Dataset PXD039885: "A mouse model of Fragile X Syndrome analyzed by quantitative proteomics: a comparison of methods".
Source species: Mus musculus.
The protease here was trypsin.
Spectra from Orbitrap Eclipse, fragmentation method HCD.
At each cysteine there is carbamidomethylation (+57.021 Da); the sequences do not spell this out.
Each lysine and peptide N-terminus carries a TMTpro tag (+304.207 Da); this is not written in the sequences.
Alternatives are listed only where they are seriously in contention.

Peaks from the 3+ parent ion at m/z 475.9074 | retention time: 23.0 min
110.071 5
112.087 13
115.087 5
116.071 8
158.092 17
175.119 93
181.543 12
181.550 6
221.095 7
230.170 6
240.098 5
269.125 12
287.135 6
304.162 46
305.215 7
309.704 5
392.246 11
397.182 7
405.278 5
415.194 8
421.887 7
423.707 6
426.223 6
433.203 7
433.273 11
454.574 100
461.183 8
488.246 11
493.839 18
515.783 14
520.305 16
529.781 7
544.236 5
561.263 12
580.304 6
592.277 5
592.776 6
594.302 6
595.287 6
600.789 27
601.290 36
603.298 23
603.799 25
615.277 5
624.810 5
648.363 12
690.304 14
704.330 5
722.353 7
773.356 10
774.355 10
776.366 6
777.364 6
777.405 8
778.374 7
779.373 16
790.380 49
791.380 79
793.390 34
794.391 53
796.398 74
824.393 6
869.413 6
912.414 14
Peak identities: y1 (175.119), y2 (304.162), y3 (433.203), y4 (561.263), y5 (690.304), y6 2+ (423.707), b1 (433.273), b2 (580.304), y1-NH3 (158.092), y2-NH3 (287.135), y3-H2O (415.194), y4-NH3 (544.236), a1 (405.278), prec-CH4SO 3+ (454.574), imm. R-NH3 (112.087), intact tag (305.215)
Hits:
1. QM(+15.99)REQEER 0.99
Modifications: oxidation on M2 | Intensity explained: 33% | Backbone bonds with an ion: 7 of 7 | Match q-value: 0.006